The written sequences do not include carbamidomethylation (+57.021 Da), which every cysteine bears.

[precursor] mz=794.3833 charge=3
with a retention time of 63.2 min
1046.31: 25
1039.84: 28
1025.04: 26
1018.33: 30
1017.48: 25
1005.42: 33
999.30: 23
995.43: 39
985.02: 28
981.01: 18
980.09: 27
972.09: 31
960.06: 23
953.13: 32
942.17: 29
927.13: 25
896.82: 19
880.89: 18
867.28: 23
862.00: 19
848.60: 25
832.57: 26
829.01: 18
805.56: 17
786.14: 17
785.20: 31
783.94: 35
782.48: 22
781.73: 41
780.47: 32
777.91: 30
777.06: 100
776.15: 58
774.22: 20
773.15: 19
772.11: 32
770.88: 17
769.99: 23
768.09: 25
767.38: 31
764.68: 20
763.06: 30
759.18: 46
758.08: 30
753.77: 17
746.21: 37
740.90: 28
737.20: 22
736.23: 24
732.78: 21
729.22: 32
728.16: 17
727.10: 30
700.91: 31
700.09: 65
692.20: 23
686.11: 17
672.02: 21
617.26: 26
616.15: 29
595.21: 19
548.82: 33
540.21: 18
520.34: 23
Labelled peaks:
mz,ion
548.82,y11++
1005.42,y20++
540.21,b5+
672.02,b13++
777.06,b15++ +PL
1017.48,b20++
Shortlist: {"ELEPAPSMAVMEGPLEPSPASNK": "65%"}
Observed mass: 2380.128 Da

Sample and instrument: Proteins were digested with trypsin. For these spectra the fragmentation method was CID. Fragment tolerance: 0.5 m/z.